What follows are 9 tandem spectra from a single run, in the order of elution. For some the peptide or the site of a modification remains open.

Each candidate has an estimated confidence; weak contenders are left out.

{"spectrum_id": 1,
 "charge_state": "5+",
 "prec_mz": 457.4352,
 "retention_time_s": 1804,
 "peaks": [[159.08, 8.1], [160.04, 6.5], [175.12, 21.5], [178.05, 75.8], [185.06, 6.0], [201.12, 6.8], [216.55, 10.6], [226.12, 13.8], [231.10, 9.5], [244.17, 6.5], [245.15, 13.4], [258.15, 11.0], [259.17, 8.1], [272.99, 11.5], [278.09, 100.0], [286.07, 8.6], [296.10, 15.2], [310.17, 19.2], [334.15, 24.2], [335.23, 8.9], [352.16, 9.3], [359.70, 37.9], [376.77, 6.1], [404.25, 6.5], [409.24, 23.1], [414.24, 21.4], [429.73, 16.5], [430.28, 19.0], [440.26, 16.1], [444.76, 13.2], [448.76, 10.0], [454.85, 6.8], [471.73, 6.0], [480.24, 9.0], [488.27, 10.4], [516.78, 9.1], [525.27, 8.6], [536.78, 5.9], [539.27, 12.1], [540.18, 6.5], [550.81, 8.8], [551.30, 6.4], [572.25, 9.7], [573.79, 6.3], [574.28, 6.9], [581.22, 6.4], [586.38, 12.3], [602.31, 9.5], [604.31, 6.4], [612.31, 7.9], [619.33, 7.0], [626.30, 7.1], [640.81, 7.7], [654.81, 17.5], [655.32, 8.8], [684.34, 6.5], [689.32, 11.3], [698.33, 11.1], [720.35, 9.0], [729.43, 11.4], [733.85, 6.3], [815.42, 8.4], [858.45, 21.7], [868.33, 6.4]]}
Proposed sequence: GRGGGGGGFR(me)GFSSGSAVVSGGSRR (prob. 0.45); or GR(me)GGGGGGFRGFSSGSAVVSGGSRR (prob. 0.45)
Measured neutral mass: 2282.140 Da
Fragment assignments for the first candidate: 175.12 is y1, 258.15 is internal-SAV, 310.17 is y6 2+, 352.16 is b9 2+, 359.70 is y7 2+, 409.24 is y8 2+, 444.76 is y9 2+, 488.27 is y10 2+, 516.78 is y11 2+, 539.27 is b12 2+, 551.30 is y12-H2O 2+, 573.79 is b13-H2O 2+, 574.28 is b13-NH3 2+, 602.31 is y6-NH3, 619.33 is y6, 626.30 is b14 2+, 654.81 is b15 2+, 689.32 is b16-H2O 2+, 698.33 is b16 2+, 733.85 is b17 2+

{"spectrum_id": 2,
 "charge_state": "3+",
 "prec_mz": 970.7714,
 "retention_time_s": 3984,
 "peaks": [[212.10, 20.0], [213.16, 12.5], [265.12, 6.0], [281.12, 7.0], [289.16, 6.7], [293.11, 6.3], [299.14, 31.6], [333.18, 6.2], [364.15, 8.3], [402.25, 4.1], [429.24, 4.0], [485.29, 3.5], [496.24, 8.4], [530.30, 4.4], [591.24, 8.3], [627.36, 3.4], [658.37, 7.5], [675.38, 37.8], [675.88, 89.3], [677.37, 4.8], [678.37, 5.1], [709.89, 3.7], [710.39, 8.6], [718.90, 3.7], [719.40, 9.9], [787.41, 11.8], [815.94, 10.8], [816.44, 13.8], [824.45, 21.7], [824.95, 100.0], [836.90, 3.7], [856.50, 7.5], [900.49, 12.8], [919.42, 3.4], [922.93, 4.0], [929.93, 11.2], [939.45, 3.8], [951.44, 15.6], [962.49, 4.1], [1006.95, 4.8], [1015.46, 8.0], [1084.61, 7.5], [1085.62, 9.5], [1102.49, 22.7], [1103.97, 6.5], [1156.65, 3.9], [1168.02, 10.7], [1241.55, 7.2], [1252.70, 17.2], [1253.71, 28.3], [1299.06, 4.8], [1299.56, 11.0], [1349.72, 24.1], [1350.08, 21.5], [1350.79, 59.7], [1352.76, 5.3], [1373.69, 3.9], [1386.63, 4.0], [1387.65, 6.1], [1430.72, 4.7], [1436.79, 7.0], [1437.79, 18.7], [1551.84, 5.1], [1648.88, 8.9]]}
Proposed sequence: VITDFMC(cam)QGGDFTR(me)GNGTGGESIYGEK (prob. 0.90)
Modifications: carbamidomethylation on C7 and methylation on R14 | Error: -1.2 ppm | Intensity explained: 12% | Measured neutral mass: 2909.292 Da
Fragment assignments: 213.16 is b2, 333.18 is y3, 429.24 is b4, 496.24 is y4, 929.93 is y18 2+, 939.45 is y9, 1102.49 is y21 2+, 1168.02 is y22 2+, 1241.55 is y23 2+, 1299.06 is y24 2+, 1299.56 is y24 2+ M+1
Further peaks fit a co-eluting peptide: YEPNSPPALALEQQINR (2+, m/z 970.50): 289.16 is y2, 293.11 is b2, 402.25 is y3, 530.30 is y4, 591.24 is b5, 658.37 is y5, 787.41 is y6, 900.49 is y7, 1084.61 is y9, 1252.70 is y11, 1436.79 is y13

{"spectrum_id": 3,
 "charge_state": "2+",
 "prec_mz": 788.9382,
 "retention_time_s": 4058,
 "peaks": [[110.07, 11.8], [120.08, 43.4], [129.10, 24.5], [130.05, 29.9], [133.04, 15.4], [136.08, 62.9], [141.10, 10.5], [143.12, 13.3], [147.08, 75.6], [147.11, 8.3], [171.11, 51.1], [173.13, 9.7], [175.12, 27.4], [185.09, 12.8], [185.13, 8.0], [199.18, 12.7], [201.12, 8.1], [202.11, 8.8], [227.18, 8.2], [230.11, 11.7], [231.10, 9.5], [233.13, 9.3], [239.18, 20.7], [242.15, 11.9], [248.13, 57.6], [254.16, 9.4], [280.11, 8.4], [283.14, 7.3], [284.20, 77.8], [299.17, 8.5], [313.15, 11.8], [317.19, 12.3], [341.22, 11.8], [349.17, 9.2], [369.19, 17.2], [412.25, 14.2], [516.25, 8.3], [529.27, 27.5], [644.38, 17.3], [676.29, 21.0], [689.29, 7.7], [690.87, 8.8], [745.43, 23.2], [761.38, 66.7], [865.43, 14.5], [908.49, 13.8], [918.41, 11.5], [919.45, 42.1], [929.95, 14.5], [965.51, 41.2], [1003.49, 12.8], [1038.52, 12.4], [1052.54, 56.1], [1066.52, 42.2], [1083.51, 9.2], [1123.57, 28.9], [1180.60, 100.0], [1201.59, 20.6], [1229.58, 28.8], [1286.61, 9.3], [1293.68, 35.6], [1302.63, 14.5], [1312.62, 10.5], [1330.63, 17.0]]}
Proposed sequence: VAILGASGYTGAELVR (prob. 0.99)
Modifications: none | Error: -0.1 ppm | Intensity explained: 39% | Measured neutral mass: 1575.862 Da
Fragment assignments: 136.08 is Imm-Y, 143.12 is a2, 171.11 is b2, 175.12 is y1, 230.11 is internal-TGA, 242.15 is internal-LGA, 284.20 is b3, 644.38 is y6, 745.43 is y7, 908.49 is y8, 965.51 is y9, 1052.54 is y10, 1123.57 is y11, 1180.60 is y12, 1293.68 is y13

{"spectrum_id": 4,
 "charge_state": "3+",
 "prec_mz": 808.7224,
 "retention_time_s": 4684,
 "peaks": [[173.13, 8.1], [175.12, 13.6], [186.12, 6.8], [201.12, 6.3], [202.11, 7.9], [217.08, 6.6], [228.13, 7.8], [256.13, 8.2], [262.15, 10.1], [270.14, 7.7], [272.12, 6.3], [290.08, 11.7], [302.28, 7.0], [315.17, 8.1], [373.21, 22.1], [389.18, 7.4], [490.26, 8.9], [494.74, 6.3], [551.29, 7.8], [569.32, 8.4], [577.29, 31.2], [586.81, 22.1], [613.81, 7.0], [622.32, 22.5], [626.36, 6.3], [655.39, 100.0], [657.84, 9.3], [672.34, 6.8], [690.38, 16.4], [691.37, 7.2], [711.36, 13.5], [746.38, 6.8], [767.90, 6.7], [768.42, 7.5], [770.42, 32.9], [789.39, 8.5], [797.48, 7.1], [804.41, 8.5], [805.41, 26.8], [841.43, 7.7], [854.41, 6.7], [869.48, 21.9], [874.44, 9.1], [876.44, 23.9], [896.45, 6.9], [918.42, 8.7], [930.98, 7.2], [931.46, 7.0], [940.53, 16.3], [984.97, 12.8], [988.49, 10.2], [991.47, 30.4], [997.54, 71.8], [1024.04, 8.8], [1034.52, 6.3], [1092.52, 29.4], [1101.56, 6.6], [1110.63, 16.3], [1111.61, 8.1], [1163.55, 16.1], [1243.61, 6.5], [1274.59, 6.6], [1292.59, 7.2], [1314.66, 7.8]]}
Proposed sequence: VSSINSISALC(cam)EATDADISEVSR (prob. 0.99)
Modifications: carbamidomethylation on C11 | Error: -1.3 ppm | Intensity explained: 28% | Measured neutral mass: 2423.145 Da
Fragment assignments: 175.12 is y1, 256.13 is b3-H2O, 262.15 is y2, 315.17 is internal-SIN, 490.26 is y4, 577.29 is y5, 690.38 is y6, 805.41 is y7, 876.44 is y8, 991.47 is y9, 1092.52 is y10, 1163.55 is y11, 1243.61 is b12-H2O, 1274.59 is y12-H2O, 1292.59 is y12
Further peaks fit a co-eluting peptide: STTWANKQALAAAIGAVDPALAQR (3+, m/z 808.77): 655.39 is y6, 770.42 is y7, 789.39 is b7, 869.48 is y8, 940.53 is y9, 988.49 is b9, 997.54 is y10, 1110.63 is y11

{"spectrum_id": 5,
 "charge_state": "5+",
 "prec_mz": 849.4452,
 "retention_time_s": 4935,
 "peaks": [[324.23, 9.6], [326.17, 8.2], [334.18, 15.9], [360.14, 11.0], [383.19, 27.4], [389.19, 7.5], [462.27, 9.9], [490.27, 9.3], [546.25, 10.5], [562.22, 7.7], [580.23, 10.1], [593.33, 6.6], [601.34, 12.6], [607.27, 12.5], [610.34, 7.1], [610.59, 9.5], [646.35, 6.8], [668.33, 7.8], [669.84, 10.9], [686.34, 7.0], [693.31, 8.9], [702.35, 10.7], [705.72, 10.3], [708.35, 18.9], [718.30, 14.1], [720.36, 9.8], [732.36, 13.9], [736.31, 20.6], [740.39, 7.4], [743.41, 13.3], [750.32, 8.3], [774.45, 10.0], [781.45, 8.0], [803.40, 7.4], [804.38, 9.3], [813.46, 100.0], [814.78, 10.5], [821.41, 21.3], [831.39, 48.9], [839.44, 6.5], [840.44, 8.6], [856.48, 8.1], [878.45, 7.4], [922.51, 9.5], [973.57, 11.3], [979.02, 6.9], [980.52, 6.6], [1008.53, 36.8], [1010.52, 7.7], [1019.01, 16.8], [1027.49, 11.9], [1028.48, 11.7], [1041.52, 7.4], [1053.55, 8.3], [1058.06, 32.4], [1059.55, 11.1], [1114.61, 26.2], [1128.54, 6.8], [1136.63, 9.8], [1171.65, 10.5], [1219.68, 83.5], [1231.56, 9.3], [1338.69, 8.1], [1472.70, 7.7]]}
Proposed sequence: GIYPAVDPLDSTSTM(ox)LQPLIVGDEHYKTAQLVKETLQR (prob. 0.90)
Modifications: oxidation on M15 | Error: +0.3 ppm | Intensity explained: 47% | Measured neutral mass: 4242.190 Da
Fragment assignments: 324.23 is internal-PLI, 326.17 is internal-DPL, 334.18 is b3, 383.19 is internal-PAVD, 389.19 is internal-M(ox)LQ, 593.33 is internal-PAVDPL, 601.34 is b6, 646.35 is y5, 705.72 is y18 3+, 743.41 is y19 3+, 774.45 is y6, 813.46 is y21 3+, 856.48 is y7-NH3, 922.51 is y15 2+, 1008.53 is y17 2+, 1041.52 is b10, 1058.06 is y18 2+, 1114.61 is y19 2+, 1128.54 is b11, 1219.68 is y21 2+

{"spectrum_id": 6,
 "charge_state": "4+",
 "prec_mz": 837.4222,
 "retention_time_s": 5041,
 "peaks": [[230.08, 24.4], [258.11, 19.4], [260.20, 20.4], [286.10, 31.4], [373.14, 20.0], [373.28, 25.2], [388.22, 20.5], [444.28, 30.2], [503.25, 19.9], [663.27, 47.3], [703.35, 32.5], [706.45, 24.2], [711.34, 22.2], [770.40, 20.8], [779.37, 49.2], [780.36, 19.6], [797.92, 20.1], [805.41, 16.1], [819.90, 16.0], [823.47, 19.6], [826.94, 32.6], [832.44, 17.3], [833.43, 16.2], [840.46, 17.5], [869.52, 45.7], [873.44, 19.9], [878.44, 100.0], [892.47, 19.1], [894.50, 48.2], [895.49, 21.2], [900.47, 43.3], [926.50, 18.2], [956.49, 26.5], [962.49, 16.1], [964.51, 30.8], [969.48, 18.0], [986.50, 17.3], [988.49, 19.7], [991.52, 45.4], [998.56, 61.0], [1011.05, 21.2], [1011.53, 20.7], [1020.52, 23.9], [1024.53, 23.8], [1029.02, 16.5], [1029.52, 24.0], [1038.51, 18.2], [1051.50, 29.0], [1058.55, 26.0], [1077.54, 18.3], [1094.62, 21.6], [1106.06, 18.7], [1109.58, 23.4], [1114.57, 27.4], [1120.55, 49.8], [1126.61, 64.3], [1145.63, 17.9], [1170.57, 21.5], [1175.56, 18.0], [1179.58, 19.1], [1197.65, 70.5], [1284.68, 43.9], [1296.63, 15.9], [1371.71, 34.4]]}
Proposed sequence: VLNDNFGIVEGLM(ox)TTVHAM(ox)TINQLTVDGPSK (prob. 0.60)
Measured neutral mass: 3345.660 Da
Fragment assignments: 388.22 is y4, 503.25 is y5, 703.35 is b6, 805.41 is y15-H2O 2+, 873.44 is b8, 926.50 is y9-H2O, 956.49 is y18-NH3 2+, 1029.52 is y19-H2O 2+, 1038.51 is y19 2+, 1058.55 is y10, 1114.57 is y21-H2O 2+, 1179.58 is y22-NH3 2+

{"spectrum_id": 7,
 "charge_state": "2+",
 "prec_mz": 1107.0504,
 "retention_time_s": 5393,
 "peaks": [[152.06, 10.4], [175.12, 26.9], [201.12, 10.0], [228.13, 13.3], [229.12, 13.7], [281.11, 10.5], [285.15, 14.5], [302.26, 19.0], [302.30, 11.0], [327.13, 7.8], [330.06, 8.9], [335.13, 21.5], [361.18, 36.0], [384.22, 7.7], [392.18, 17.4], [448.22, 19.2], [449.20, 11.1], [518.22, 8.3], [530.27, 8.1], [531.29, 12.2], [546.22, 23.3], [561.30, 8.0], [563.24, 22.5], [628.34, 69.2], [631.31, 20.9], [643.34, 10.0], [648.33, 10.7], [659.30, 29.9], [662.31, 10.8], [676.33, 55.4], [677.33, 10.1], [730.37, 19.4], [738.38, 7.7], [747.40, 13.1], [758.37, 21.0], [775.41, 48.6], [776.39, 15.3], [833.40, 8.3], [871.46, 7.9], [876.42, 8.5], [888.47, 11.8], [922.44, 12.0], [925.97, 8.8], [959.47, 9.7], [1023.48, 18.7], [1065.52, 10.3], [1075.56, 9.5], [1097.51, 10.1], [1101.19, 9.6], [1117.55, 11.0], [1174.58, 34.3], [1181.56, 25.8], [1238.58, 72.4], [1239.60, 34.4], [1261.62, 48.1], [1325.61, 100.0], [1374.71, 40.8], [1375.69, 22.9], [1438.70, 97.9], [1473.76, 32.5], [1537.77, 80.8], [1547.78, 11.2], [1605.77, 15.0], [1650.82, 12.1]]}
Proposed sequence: DLYGNIVLSGGTTM(ox)FPGIGER (prob. 0.99)
Modifications: oxidation on M14 | Error: +1.3 ppm | Intensity explained: 73% | Measured neutral mass: 2212.086 Da
Fragment assignments: 175.12 is y1, 201.12 is a2, 228.13 is internal-NI, 229.12 is b2, 285.15 is internal-GNI, 335.13 is internal-YGN, 361.18 is y3, 384.22 is internal-GNIV, 392.18 is b3, 448.22 is internal-LYGN, 449.20 is b4, 531.29 is y5, 546.22 is b5-NH3, 563.24 is b5, 628.34 is y6, 648.33 is a6, 659.30 is b6-NH3, 676.33 is b6, 747.40 is a7, 758.37 is b7-NH3, 775.41 is b7, 871.46 is b8-NH3, 888.47 is b8, 922.44 is y8, 1023.48 is y9, 1174.58 is y12-CH4SO, 1181.56 is y11, 1238.58 is y12, 1261.62 is y13-CH4SO, 1325.61 is y13, 1438.70 is b14, 1473.76 is y15-CH4SO, 1537.77 is y15, 1650.82 is y16

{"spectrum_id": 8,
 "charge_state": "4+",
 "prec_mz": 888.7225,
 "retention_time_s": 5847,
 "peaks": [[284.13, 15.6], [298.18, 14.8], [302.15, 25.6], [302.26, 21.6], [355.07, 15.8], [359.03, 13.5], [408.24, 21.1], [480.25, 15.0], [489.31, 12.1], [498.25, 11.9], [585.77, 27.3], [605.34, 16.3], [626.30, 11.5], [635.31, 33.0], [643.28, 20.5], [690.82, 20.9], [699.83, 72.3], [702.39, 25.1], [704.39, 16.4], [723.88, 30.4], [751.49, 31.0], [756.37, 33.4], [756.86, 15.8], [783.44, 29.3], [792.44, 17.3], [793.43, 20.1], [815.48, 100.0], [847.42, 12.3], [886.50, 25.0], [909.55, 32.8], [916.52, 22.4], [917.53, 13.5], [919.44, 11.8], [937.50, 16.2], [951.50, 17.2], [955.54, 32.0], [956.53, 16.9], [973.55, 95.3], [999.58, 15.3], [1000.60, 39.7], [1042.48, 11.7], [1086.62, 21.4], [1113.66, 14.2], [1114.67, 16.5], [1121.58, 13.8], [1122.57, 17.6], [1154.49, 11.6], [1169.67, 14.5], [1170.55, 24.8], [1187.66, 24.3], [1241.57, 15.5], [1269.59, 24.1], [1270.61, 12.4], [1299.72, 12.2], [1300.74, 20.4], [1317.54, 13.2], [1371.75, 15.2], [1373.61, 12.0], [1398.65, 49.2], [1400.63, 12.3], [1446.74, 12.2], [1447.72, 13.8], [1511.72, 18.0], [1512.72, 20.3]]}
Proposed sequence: ITTPRNEDDQVEILSGLSPEGLTLGTPIAM(ox)LVR (prob. 0.90)
Modifications: oxidation on M30 | Error: +1.6 ppm | Intensity explained: 58% | Measured neutral mass: 3550.861 Da
Fragment assignments: 284.13 is internal-PEG, 298.18 is b3-H2O, 408.24 is y7 2+, 498.25 is internal-PEGLT, 585.77 is b10 2+, 605.34 is y5, 626.30 is b11-H2O 2+, 635.31 is b11 2+, 690.82 is b12-H2O 2+, 699.83 is b12 2+, 756.37 is b13 2+, 783.44 is y15-H2O 2+, 792.44 is y15 2+, 815.48 is y7, 847.42 is b15-H2O 2+, 909.55 is y9-CH4SO, 916.52 is y8, 955.54 is y9-H2O, 956.53 is y9-NH3, 973.55 is y9, 1042.48 is b9, 1086.62 is y10, 1169.67 is y11-H2O, 1170.55 is b10, 1187.66 is y11, 1269.59 is b11, 1398.65 is b12, 1511.72 is b13, 1512.72 is b13 M+1

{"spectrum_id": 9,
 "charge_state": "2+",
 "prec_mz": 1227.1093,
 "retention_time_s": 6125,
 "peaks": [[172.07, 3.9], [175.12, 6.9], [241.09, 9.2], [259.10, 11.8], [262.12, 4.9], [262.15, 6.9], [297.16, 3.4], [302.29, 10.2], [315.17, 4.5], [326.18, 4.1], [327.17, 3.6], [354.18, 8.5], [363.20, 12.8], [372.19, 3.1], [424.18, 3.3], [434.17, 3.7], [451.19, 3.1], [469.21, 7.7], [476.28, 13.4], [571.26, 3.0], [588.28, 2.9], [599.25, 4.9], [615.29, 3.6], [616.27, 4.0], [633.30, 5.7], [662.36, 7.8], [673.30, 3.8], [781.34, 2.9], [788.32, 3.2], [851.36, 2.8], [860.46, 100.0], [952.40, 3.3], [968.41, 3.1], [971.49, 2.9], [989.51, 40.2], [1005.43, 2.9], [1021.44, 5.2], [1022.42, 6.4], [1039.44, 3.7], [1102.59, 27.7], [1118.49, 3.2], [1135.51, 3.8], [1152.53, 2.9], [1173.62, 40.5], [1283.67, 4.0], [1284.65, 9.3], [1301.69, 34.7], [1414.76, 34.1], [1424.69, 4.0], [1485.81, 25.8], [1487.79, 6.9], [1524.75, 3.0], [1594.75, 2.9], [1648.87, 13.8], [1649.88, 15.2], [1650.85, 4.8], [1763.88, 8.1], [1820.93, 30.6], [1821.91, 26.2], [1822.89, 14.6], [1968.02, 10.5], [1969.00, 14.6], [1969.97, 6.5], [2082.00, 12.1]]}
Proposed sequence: GNSINFGDYALQALEPTWLTSR (prob. 0.99)
Modifications: none | Error: +0.7 ppm | Intensity explained: 80% | Measured neutral mass: 2452.204 Da
Fragment assignments: 172.07 is b2, 175.12 is y1, 241.09 is b3-H2O, 259.10 is b3, 262.12 is internal-NF, 262.15 is y2, 297.16 is internal-NSI-H2O, 315.17 is internal-NSI, 354.18 is b4-H2O, 363.20 is y3, 372.19 is b4, 469.21 is b5-NH3, 476.28 is y4, 615.29 is b6-H2O, 616.27 is b6-NH3, 633.30 is b6, 662.36 is y5, 673.30 is b7-NH3, 788.32 is b8-NH3, 860.46 is y7, 968.41 is b9, 971.49 is y8-H2O, 989.51 is y8, 1021.44 is b10-H2O, 1022.42 is b10-NH3, 1039.44 is b10, 1102.59 is y9, 1135.51 is b11-NH3, 1152.53 is b11, 1173.62 is y10, 1283.67 is y11-H2O, 1284.65 is y11-NH3, 1301.69 is y11, 1414.76 is y12, 1485.81 is y13, 1648.87 is y14, 1649.88 is y14 M+1, 1763.88 is y15, 1820.93 is y16, 1968.02 is y17, 2082.00 is y18

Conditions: Sample organism: Ectocarpus siliculosus. Proteolysis was carried out with trypsin. Acquisition details: instrument Q Exactive HF-X, fragmentation HCD.